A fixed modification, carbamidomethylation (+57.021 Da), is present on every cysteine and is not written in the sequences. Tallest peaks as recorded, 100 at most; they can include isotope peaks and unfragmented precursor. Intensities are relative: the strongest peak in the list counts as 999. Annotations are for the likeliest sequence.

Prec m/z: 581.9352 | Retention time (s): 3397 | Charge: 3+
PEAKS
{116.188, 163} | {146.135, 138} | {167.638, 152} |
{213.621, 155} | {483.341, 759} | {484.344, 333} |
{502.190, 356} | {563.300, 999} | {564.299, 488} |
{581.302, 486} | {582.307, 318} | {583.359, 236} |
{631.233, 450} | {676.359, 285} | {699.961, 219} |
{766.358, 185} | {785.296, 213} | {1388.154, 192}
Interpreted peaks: 502.190 b4, 631.233 b5, 676.359 y5, 785.296 b7
Best candidate: RDDDEPGPWTK[+114.0429]EGK
How sure: 80%
Close rivals: RDDDEPGPWTKEGK[+114.0429] (prob. 10%)
Source protein: E3 ubiquitin-protein ligase UHRF1 (UHRF1, Q96T88)
Position in protein: 582-595
Species: Homo sapiens

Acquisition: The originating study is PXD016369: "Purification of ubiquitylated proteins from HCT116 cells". Source species: Homo sapiens. Sample conditions: strain: HCT116; material: cells; health: colon carcinoma; treatment: untreated; dose: 0 M; time: 0 min; extract: di-Gly peptide enrichment of TUBE-captured ubiquitylated proteins. Proteins were cut into peptides with trypsin. The instrument was Q Exactive.